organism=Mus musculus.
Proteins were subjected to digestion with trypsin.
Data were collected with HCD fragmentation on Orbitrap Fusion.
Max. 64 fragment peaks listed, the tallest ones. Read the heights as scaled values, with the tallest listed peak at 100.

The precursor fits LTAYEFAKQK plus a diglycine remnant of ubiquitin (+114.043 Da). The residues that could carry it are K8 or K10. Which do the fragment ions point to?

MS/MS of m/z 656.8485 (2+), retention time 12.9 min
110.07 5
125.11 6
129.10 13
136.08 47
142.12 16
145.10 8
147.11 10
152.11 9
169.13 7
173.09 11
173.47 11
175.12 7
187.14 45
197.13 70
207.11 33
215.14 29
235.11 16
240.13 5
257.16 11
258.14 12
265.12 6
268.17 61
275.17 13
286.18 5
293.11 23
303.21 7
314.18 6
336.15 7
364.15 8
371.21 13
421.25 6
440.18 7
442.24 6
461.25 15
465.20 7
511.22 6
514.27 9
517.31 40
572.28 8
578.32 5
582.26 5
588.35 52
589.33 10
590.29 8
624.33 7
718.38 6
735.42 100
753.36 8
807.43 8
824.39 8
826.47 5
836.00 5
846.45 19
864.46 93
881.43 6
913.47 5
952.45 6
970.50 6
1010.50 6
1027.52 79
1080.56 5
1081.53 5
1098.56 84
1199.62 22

Take y1 at 147.11 and y2 at 275.17: this evidence fits K8 and not K10. The modification is assigned to K8: LTAYEFAK(gg)QK.

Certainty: confident, 99%
Annotation: 147.11 y1, 275.17 y2, 517.31 y3, 588.35 y4, 735.42 y5, 864.46 y6, 1027.52 y7, 514.27 y7(2+), 1098.56 y8, 1199.62 y9, 215.14 b2, 286.18 b3, 129.10 y1-H2O, 257.16 y2-H2O, 258.14 y2-NH3, 718.38 y5-NH3, 846.45 y6-H2O, 1010.50 y7-NH3, 1080.56 y8-H2O, 1081.53 y8-NH3, 197.13 b2-H2O, 268.17 b3-H2O, 187.14 a2, 145.10 TA-CO internal, 173.09 TA internal, 207.11 AY-CO internal, 235.11 AY internal, 265.12 YE-CO internal, 293.11 YE internal, 314.18 AK(gg) internal, 336.15 TAY internal, 364.15 AYE internal, 371.21 K(gg)Q internal, 440.18 YEF internal, 442.24 AK(gg)Q internal, 461.25 FAK(gg) internal, 465.20 TAYE internal, 511.22 AYEF internal, 590.29 EFAK(gg) internal, 136.08 imm. Y